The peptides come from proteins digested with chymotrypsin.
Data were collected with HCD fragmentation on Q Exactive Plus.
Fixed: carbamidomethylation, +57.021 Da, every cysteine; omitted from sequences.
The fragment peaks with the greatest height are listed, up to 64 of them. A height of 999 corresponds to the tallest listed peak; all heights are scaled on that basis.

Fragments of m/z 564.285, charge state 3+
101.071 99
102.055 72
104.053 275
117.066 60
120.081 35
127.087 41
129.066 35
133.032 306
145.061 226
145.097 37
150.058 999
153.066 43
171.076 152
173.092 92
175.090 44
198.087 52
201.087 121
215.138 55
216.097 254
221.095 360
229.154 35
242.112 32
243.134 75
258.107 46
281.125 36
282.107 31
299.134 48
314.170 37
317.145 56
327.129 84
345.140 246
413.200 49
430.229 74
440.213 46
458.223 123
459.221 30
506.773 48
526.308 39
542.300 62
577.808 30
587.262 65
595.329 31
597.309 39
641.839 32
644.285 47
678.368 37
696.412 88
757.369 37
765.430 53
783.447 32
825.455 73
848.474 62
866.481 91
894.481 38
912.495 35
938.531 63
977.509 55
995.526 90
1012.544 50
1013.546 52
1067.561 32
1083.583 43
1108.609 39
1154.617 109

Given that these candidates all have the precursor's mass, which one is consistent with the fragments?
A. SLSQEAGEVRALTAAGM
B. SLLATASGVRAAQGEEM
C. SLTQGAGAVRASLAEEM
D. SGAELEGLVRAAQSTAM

D, which is SGAELEGLVRAAQSTAM. Matching b and y ions: 1 for A, 1 for B, 4 for C and 16 for D.

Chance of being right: 99%
Assignments: 101.071 [immonium Q] | 102.055 [immonium E] | 104.053 [immonium M] | 117.066 [a2] | 129.066 [internal-GA] | 145.061 [b2] | 145.097 [internal-TA-CO] | 150.058 [y1] | 173.092 [internal-TA] | 198.087 [b3-H2O] | 201.087 [internal-AE] | 215.138 [internal-EL-CO] | 216.097 [b3] | 221.095 [y2] | 243.134 [internal-EL] | 258.107 [internal-GAE] | 314.170 [internal-AEL] | 317.145 [a4] | 327.129 [b4-H2O] | 345.140 [b4] | 430.229 [a5] | 440.213 [b5-H2O] | 458.223 [b5] | 459.221 [y9-NH3++] | 506.773 [b10++] | 542.300 [b11++] | 577.808 [b12++] | 587.262 [b6] | 641.839 [b13++] | 644.285 [b7] | 757.369 [b8] | 995.526 [b10-NH3] | 1012.544 [b10] | 1013.546 [b10 13C] | 1083.583 [b11] | 1154.617 [b12]